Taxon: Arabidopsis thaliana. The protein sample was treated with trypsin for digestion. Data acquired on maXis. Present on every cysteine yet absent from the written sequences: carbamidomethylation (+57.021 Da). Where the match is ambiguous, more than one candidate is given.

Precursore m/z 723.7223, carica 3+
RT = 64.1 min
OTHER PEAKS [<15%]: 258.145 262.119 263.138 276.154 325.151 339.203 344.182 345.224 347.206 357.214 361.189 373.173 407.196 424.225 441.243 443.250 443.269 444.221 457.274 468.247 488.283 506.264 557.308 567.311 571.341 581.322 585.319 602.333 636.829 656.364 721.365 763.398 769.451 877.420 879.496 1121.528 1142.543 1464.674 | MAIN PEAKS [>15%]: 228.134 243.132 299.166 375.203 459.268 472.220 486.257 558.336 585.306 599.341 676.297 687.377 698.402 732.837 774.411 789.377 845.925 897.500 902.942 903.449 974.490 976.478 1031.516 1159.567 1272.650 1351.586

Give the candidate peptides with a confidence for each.
LETAAIVAQLQGAESEVNGLR (99%)

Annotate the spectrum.
| m/z | ion |
|---|---|
| 243.132 | b2 |
| 344.182 | b3 |
| 345.224 | y3 |
| 357.214 | int(TAAI) |
| 373.173 | int(ETAA) |
| 441.243 | int(AQLQ) |
| 459.268 | y4 |
| 468.247 | b5-18 |
| 486.257 | b5 |
| 558.336 | y5 |
| 571.341 | a6 |
| 581.322 | b6-18 |
| 599.341 | b6 |
| 636.829 | y12^2 |
| 687.377 | y6 |
| 698.402 | b7 |
| 769.451 | b8 |
| 774.411 | y7 |
| 879.496 | b9-18 |
| 897.500 | b9 |
| 903.449 | y8 |
| 974.490 | y9 |
| 1031.516 | y10 |
| 1142.543 | y11-17 |
| 1159.567 | y11 |
| 1272.650 | y12 |